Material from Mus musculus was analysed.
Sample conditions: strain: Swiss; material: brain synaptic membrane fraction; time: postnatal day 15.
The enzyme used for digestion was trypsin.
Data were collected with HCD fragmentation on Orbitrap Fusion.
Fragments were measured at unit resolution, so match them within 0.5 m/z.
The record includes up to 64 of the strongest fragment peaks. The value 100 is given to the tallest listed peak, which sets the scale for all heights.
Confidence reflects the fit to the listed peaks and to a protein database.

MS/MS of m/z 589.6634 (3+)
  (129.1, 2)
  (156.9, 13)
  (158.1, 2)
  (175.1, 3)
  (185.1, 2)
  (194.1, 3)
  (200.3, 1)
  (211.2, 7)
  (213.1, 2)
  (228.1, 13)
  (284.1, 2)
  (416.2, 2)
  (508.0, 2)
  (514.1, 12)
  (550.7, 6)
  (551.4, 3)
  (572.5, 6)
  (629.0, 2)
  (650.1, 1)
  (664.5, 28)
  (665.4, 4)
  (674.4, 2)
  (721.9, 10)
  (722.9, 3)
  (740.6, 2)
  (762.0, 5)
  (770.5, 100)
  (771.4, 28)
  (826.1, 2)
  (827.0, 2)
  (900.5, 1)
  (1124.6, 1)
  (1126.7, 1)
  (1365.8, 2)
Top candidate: VQPDAISRLLEELQR
Probability: 0.99
PTMs: none; Formula: C76H131N23O25; Calculated mass: 1765.9686 Da; Error: -0.2 ppm; Cleavages seen: 9 of 14; Protein: Myotubularin-related protein 5 (Sbf1, Q6ZPE2); Position in protein: 1645-1659; Organism: Mus musculus; Order not shown by the fragments: V1-Q2, S7-R8, L13-Q14
Peak assignments: 156.9 is y1-H2O | 175.1 is y1 | 211.2 is b2-NH3 | 228.1 is b2 | 416.2 is y3 | 514.1 is y13^3+ | 572.5 is y9^2+ | 629.0 is y10^2+ | 664.5 is y11^2+ | 674.4 is y5 | 721.9 is y12^2+ | 770.5 is y13^2+ | 900.5 is y7